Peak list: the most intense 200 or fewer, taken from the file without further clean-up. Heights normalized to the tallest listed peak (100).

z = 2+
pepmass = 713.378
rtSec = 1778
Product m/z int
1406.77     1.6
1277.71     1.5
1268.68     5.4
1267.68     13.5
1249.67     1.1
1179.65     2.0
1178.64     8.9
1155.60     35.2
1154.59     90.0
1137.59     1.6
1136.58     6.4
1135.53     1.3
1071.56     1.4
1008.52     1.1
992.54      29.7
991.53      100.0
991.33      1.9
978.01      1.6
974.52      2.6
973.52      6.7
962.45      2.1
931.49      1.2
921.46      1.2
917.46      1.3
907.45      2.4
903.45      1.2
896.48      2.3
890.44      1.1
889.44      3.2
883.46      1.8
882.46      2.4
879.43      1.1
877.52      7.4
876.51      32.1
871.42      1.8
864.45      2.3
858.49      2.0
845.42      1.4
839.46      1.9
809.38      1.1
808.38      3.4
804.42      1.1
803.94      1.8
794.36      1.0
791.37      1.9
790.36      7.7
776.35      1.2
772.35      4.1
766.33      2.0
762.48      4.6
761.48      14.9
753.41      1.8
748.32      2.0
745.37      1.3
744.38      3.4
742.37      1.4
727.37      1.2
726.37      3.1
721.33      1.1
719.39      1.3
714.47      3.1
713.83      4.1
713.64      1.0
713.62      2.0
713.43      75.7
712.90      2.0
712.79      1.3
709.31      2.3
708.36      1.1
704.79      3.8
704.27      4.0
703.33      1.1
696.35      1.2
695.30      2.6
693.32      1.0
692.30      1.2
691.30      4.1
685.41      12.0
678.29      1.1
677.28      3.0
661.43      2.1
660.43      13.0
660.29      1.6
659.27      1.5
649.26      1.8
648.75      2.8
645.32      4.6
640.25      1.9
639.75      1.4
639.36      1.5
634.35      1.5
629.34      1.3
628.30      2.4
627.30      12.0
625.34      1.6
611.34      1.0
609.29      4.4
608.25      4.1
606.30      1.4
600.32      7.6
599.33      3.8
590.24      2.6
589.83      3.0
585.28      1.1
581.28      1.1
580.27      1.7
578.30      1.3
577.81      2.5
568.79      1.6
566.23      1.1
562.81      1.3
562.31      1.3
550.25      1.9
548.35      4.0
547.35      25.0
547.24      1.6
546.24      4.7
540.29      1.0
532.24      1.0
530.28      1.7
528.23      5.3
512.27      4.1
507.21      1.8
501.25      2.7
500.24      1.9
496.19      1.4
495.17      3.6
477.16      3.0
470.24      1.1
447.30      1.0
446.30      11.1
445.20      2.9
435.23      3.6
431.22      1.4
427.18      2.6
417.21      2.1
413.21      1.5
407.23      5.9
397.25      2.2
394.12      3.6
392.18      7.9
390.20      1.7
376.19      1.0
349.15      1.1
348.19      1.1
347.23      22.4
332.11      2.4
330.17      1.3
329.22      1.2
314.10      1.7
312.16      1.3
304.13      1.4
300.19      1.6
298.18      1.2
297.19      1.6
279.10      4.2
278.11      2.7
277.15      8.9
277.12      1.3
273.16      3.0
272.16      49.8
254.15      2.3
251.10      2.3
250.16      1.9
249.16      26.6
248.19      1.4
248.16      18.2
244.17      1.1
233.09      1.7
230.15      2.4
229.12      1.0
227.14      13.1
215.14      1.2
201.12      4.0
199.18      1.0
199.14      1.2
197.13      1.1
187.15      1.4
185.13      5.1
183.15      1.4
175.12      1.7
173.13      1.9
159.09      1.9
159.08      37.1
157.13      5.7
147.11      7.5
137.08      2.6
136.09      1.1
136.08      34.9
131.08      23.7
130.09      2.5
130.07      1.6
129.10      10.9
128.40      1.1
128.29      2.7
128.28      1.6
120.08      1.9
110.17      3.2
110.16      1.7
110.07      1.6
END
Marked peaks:
  129.10 y1-H2O
  130.09 y1-NH3
  131.08 a2
  136.08 imm(Y)
  137.08 imm(Y) isotope
  147.11 y1
  159.08 b2
  173.13 TV-CO internal
  187.15 TI-CO internal
  197.13 TI-H2O internal
  199.14 VV internal
  201.12 TV internal
  215.14 TI internal
  230.15 y2-H2O
  244.17 a3
  248.16 y2
  249.16 LY-CO internal
  250.16 LY-CO internal isotope
  251.10 YD-CO internal
  254.15 b3-H2O
  272.16 b3
  273.16 b3 isotope
  277.15 LY internal
  279.10 YD internal
  300.19 TVV internal
  312.16 DTI-H2O internal
  314.10 DDT-H2O internal
  329.22 y3-H2O
  330.17 DTI internal
  332.11 DDT internal
  347.23 y3
  392.18 LYD internal
  394.12 YDD internal
  407.23 a4
  417.21 b4-H2O
  431.22 DTIT internal
  435.23 b4
  445.20 DDTI internal
  446.30 y4
  447.30 y4 isotope
  495.17 YDDT internal
  507.21 LYDD internal
  532.24 b5-H2O
  547.35 y5
  548.35 y5 isotope
  550.25 b5
  568.79 y10-H2O 2+
  577.81 y10 2+
  578.30 y10 2+ isotope
  625.34 y11-H2O 2+
  634.35 y11 2+
  660.43 y6
  661.43 y6 isotope
  748.32 b7-H2O
  761.48 y7
  762.48 y7 isotope
  766.33 b7
  858.49 y8-H2O
  876.51 y8
  877.52 y8 isotope
  962.45 b9-H2O
  973.52 y9-H2O
  974.52 y9-H2O isotope
  991.53 y9
  992.54 y9 isotope
  1136.58 y10-H2O
  1137.59 y10-H2O isotope
  1154.59 y10
  1155.60 y10 isotope
  1249.67 y11-H2O
  1267.68 y11
  1268.68 y11 isotope
Putative peptide: SALYDDTITVVTK [99%]
Formula: C63H104N14O23 | Matched intensity: 66% | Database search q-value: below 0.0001 | Source protein: 4-hydroxybenzoyl-CoA thioesterase (Celly_3303, F0RFA3) | Residues: 67-79 | Organism: Cellulophaga lytica
Probably mixed in: LAYNATVEVPAKYLGSDVTK (3+), giving b2 185.13, b3 348.19, y7 719.39, y8 882.46, y11 1178.64, y12 1277.71

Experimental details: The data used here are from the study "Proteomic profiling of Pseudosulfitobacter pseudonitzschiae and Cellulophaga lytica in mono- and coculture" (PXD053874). Organisms in this study: Cellulophaga lytica and Pseudosulfitobacter pseudonitzschiae. Experimental condition: material: cells from agar colonies; medium: RMAR agar (1.2% agar). The proteins had been digested by trypsin. Which instrument and fragmentation? Orbitrap Exploris 480 and HCD.